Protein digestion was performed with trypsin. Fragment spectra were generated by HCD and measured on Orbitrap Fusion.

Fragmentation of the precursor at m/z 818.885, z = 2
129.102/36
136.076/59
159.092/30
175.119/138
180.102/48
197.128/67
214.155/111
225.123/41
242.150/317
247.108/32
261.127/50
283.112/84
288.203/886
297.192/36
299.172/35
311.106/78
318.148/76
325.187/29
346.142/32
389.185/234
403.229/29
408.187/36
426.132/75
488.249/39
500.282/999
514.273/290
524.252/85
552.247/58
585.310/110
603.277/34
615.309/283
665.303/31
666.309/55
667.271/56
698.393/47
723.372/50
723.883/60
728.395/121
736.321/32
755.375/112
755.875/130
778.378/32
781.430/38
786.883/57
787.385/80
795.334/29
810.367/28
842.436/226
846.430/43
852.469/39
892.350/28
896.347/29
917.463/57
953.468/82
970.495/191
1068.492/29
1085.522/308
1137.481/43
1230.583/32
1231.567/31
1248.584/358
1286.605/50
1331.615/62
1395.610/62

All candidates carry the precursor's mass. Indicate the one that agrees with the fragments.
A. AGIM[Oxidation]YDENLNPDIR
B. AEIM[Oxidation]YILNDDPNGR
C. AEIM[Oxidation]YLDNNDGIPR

Option A.

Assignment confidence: near certain
Matched peaks:
mz,ion
136.076,Y immonium
175.119,y1
214.155,a3
242.150,b3
261.127,IM[Oxidation] internal
283.112,M[Oxidation]Y-CO internal
288.203,y2
311.106,M[Oxidation]Y internal
318.148,GIM[Oxidation] internal
325.187,b4-CH4SO
389.185,b4
403.229,y3
426.132,M[Oxidation]YD internal
488.249,b5-CH4SO
500.282,y4
524.252,a5
552.247,b5
603.277,b6-CH4SO
667.271,b6
786.883,parent-CH4SO(2+)
787.385,parent-CH4SO(2+)+i
810.367,parent-NH3(2+)
892.350,b8-H2O
953.468,y8-NH3
970.495,y8
1068.492,y9-NH3
1085.522,y9
1137.481,b10
1230.583,y10-H2O
1231.567,y10-NH3
1248.584,y10
1331.615,y11-CH4SO
1395.610,y11